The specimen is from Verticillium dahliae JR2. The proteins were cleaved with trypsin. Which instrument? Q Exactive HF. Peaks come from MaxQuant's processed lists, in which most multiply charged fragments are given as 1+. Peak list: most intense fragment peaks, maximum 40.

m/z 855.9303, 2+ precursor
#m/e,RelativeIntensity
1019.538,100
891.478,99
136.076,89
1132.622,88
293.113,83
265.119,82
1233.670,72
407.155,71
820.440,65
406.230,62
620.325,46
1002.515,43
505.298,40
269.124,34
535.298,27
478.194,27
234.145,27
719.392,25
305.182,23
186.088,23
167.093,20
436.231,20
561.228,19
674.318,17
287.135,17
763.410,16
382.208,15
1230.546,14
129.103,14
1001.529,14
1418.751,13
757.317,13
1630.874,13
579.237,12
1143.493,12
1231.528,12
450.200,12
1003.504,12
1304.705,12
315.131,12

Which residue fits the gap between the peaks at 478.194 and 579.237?
They sit 101.043 apart, and that matches threonine (T) (residue mass 101.048).

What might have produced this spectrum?
YENATLQATVDVTASK
Assignment confidence: confident, 99%

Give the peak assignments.
129.103 y1-H2O, 136.076 imm(Y), 186.088 int NA, 234.145 y2, 265.119 a2, 269.124 int NAT-H2O, 287.135 int NAT, 293.113 b2, 305.182 y3, 315.131 int ENA, 406.230 y4, 407.155 b3, 450.200 a4, 478.194 b4, 505.298 y5, 561.228 b5-H2O, 579.237 b5, 620.325 y6, 674.318 b6-H2O, 719.392 y7, 820.440 y8, 891.478 y9, 1001.529 y10-H2O, 1002.515 y10-NH3, 1019.538 y10, 1132.622 y11, 1233.670 y12, 1304.705 y13, 1418.751 y14

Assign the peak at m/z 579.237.
Ion: b5. m/z: 579.237. Corresponds to the first 5 residues (YENAT), charge 1+.

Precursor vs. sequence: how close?
The error is -0.7 ppm relative to the theoretical m/z of 855.9309.